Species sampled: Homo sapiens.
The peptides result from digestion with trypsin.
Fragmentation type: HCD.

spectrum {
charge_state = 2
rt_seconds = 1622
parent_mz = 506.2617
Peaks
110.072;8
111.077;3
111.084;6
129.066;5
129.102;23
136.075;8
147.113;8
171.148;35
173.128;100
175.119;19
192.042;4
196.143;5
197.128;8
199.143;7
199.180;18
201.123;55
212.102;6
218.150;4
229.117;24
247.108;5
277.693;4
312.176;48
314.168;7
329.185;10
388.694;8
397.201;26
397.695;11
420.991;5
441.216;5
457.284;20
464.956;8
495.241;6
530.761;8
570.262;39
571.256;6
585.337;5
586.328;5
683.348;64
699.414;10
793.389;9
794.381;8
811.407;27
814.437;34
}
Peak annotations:
110.07  immonium H
173.13  a(2)
175.12  y(1)
201.12  b(2)
312.18  y(2)
329.19  b(3)
397.20  y(6)-H2O(2+)
397.70  y(6)-NH3(2+)
441.22  y(3)
570.26  y(4)
683.35  y(5)
793.39  y(6)-H2O
794.38  y(6)-NH3
811.41  y(6)
Top candidate: SLQLQ(deam)EHR
Conf.: 0.99
Modified residues: deamidation on Q5
Formula: C42H70N14O15
Calculated monoisotopic mass: 1010.5145 Da
Precursor error: -5.6 ppm
Share of listed intensity explained: 59%
Bond coverage: 6 of 7
Source protein: Cytohesin-interacting protein (CYTIP, O60759)
Species: Homo sapiens
Order not shown by the fragments: S1-L2